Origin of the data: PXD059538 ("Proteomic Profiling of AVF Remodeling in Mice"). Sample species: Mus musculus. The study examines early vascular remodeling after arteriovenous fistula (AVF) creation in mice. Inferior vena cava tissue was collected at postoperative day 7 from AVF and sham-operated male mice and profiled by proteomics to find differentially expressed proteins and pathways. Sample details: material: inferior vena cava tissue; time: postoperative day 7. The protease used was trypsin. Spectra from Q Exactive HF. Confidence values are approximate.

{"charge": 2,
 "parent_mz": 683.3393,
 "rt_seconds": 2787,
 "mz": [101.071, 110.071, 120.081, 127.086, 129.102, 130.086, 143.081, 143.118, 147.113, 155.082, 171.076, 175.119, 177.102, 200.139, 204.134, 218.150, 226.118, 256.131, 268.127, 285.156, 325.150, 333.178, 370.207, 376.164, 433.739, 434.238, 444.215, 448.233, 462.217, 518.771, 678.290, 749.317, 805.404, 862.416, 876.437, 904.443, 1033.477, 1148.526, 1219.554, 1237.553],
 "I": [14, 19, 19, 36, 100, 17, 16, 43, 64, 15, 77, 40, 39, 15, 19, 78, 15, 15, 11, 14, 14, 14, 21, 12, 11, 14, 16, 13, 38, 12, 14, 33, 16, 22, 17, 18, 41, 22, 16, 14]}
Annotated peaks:
* 120.08 = imm(F)
* 129.10 = y1-18
* 130.09 = y1-17
* 147.11 = y1
* 200.14 = y2-18
* 218.15 = y2
* 285.16 = GNI internal
* 333.18 = y3
* 444.22 = y4-18
* 462.22 = y4
* 678.29 = y6
* 749.32 = y7
* 862.42 = y8
* 904.44 = b9
* 1033.48 = b10
* 1148.53 = b11
* 1219.55 = b12
* 1237.55 = y12
Putative peptide: KGFGNIATN(deam)EDAK - 99%
Monoisotopic mass: 1364.6572 Da; Precursor error: +5.0 ppm; Backbone bonds with an ion: 8 of 12; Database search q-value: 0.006; Protein match: Fibrinogen beta chain (Fgb, Q8K0E8); Taxon: Mus musculus; Stretches of unproven order: G2-N5, T8-N9